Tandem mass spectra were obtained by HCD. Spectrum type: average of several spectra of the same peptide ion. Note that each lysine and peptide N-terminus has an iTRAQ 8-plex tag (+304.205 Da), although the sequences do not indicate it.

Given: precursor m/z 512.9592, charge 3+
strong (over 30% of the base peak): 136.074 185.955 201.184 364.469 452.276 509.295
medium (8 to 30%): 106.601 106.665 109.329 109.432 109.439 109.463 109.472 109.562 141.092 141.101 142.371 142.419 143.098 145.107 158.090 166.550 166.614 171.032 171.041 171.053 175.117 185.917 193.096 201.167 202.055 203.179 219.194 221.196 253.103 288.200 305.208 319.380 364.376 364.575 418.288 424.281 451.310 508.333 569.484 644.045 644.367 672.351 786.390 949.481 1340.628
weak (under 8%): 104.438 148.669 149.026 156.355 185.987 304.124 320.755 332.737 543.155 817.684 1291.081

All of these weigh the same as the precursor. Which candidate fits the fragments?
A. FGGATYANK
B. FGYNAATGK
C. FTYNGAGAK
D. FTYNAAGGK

Result: B, FGYNAATGK. The b and y ions that match come to 3 for A, 6 for B, 2 for C and 3 for D.

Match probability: 99%
Peak annotations: imm(Y) = 136.074; b2 = 509.295; b1 = 452.276; y2 = 508.333; b3 = 672.351; a1 = 424.281; y1 = 451.310; b4 = 786.390; a3 = 644.367; tag ion = 305.208